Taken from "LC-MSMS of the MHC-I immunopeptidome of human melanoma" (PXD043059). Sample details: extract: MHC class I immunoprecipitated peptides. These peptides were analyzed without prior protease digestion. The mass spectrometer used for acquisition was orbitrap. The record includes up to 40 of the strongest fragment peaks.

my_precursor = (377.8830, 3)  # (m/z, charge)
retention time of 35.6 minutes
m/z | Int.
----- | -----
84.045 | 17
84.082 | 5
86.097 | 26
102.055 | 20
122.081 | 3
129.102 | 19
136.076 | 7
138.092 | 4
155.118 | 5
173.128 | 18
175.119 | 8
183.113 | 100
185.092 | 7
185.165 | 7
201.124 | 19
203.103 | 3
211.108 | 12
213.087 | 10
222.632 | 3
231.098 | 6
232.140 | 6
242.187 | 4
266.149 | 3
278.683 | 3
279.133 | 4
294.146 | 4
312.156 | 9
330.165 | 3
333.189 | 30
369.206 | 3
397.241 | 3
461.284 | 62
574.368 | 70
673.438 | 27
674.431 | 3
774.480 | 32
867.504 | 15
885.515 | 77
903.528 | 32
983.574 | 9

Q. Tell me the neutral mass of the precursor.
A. Using (m/z − 1.00728) × 3, the mass is 1130.627 Da.

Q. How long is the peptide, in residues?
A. Number of residues: 10.

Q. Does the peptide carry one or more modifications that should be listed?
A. No.

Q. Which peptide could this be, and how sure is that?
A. EVETVIKTGR
Reliability: 0.99
Lower-ranked matches: -

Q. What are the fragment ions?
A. 84.045 (immonium E-H2O) | 84.082 (immonium K-NH3) | 86.097 (immonium L/I) | 102.055 (a1) | 175.119 (y1) | 201.124 (a2) | 203.103 (int. ET-CO) | 211.108 (b2-H2O) | 213.087 (int. ET-H2O) | 222.632 (y4-NH3²⁺) | 231.098 (int. ET) | 232.140 (y2) | 242.187 (int. IK) | 278.683 (y5-H2O²⁺) | 330.165 (a3) | 333.189 (y3) | 461.284 (y4) | 574.368 (y5) | 673.438 (y6) | 774.480 (y7) | 885.515 (y8-H2O) | 903.528 (y8)

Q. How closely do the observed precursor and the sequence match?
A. Theoretical m/z = 377.8838, thus error = -2.1 ppm.

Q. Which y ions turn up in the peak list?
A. y1, y2, y3, y4, y5, y6, y7 and y8.

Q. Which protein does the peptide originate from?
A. Utrophin (UTRN, P46939), residues 1491 to 1500.

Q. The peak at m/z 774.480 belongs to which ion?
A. The ion y7 gives the peak at m/z 774.480; it corresponds to the last 7 residues (TVIKTGR), charge 1+.